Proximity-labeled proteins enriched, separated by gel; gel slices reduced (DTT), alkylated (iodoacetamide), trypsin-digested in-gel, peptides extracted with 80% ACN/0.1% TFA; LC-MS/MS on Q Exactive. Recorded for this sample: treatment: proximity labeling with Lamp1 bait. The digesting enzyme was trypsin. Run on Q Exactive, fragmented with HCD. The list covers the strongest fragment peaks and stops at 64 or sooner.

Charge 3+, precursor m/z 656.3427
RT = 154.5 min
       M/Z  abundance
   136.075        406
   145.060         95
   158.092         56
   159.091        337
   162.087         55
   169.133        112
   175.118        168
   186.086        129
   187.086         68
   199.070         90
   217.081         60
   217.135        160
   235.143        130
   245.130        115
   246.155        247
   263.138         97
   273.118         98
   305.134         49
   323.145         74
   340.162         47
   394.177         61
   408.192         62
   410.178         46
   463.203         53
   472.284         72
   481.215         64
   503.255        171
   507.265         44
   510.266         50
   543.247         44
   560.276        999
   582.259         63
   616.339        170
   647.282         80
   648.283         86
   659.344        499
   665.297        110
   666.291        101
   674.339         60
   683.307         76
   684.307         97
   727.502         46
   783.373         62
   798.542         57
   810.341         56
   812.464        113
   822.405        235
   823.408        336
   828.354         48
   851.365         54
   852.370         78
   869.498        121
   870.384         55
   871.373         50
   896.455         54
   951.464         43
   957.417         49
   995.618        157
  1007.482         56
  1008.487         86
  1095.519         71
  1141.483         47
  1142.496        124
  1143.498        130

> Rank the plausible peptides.
IMYVLPFSM(+15.99)GPVGSPLSR - very high, 99%

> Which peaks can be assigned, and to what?
imm(Y): 136.075
y6: 616.339
y1: 175.118
a2: 217.135
y9: 869.498
b2: 245.130
y8: 812.464
y4: 472.284
b3: 408.192
internal MYV: 394.177
y13^2: 674.339
y1-17: 158.092
b4: 507.265